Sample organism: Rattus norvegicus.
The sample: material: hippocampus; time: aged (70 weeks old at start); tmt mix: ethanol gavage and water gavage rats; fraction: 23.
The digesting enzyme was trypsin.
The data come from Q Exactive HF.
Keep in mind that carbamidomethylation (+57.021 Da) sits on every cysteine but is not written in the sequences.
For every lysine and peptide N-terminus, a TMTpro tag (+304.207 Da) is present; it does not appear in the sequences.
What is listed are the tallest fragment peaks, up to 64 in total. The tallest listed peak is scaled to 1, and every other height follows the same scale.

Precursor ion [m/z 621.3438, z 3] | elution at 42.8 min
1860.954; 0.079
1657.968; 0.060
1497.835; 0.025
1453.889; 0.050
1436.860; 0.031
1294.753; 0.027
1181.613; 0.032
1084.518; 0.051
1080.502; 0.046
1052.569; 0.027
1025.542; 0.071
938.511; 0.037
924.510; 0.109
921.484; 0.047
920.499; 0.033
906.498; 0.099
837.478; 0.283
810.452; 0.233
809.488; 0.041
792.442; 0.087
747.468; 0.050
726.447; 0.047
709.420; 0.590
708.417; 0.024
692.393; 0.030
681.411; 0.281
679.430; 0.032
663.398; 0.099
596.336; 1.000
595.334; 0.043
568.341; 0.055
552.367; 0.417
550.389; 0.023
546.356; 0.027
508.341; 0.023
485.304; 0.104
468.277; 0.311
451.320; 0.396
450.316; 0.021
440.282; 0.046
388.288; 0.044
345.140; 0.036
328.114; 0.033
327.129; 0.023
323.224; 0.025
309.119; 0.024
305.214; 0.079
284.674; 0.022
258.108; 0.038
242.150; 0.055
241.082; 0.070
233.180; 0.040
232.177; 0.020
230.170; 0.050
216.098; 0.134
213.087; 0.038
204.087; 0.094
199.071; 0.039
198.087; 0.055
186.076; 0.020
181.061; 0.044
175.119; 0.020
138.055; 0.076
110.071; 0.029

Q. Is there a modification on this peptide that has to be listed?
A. None to report.

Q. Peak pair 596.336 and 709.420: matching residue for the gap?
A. The gap comes to 113.084. The residue that fits is leucine or isoleucine (L/I), residue mass 113.084.

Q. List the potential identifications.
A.
1. YQLQSQEETK (0.99)

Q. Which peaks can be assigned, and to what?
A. b2 (596.34) | b3 (709.42) | y2 (552.37) | y1 (451.32) | b1 (468.28) | b4 (837.48) | y3 (681.41) | y4 (810.45) | int. QS (216.10) | b5 (924.51) | y3-H2O (663.40) | b5-H2O (906.50) | y4-H2O (792.44) | whole tag (305.21) | y6 (1025.54) | int. QS-H2O (198.09) | a2 (568.34) | int. QL (242.15) | y5-NH3 (921.48) | a1 (440.28) | a4 (809.49) | int. QE (258.11) | y5 (938.51) | int. SQE (345.14) | y5-H2O (920.50) | b7 (1181.61) | b3-NH3 (692.39) | b6 (1052.57) | int. SQE-H2O (327.13)